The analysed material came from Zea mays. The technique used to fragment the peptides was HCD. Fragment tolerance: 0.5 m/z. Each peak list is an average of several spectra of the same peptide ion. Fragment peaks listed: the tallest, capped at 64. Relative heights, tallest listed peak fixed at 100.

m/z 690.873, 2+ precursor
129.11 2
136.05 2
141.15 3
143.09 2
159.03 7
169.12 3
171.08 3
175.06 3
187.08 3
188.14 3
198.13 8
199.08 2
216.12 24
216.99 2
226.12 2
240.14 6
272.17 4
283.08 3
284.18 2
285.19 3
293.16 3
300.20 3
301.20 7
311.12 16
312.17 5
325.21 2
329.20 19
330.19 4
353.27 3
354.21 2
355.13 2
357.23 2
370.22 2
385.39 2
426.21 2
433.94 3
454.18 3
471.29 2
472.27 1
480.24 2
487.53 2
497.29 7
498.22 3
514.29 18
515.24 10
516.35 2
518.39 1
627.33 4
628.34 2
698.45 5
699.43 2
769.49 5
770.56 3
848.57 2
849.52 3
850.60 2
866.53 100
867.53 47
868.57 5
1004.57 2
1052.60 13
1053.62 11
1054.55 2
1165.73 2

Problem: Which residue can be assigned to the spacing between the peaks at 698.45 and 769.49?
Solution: Between the peaks lies a gap of 71.04, matching alanine (A), for which the residue mass is 71.04.

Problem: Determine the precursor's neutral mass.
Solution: It comes to 1379.731 Da, via (m/z − 1.00728) × 2.

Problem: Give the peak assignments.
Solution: 159.03 (imm. W), 175.06 (y1), 198.13 (b2-H2O), 216.12 (b2), 285.19 (y3-H2O), 301.20 (a3), 311.12 (b3-H2O), 329.20 (b3), 433.94 (y10^2), 514.29 (y6), 627.33 (y7), 628.34 (y7+i), 698.45 (y8), 699.43 (y8+i), 769.49 (y9), 770.56 (y9+i), 866.53 (y10), 1004.57 (b10-NH3), 1052.60 (y11), 1053.62 (y11+i)

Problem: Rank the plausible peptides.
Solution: NTLWPAALPGGGAR
Reliability: very strong
Could also be: nothing close

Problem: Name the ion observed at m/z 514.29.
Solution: Peak at m/z 514.29, assigned y6: the last 6 residues (PGGGAR), charge 1+.

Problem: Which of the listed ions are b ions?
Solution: b2 and b3.

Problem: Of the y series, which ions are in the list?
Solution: y1, y6, y7, y8, y9, y10 and y11.

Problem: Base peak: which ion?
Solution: m/z 866.53: y10, the last 10 residues (PAALPGGGAR), charge 1+.